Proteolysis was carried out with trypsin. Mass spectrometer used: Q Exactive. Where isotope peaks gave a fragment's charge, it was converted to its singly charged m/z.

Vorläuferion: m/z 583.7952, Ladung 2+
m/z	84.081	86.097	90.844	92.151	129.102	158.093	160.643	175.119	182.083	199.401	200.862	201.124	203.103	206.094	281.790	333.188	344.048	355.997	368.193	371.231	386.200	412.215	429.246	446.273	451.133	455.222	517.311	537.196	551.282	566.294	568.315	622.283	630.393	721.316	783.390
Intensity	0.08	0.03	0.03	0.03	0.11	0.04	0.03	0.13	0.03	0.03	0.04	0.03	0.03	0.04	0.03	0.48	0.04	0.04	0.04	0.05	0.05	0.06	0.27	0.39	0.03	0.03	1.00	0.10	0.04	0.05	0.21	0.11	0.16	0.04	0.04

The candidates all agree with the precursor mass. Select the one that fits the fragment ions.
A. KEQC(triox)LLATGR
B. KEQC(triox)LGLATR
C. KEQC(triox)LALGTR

C fits best. Match counts for b and y ions: 7 for A, 6 for B and 9 for C.

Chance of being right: 90%
Identified fragments: y1+ at 175.119 | y3+ at 333.188 | y4+ at 446.273 | y5+ at 517.311 | y6+ at 630.393 | y8++ at 455.222 | b3+ at 386.200 | b4+ at 537.196 | b6+ at 721.316 | y1-NH3+ at 158.093 | y4-NH3+ at 429.246 | b3-H2O+ at 368.193 | imm K-NH3 at 84.081 | imm L/I at 86.097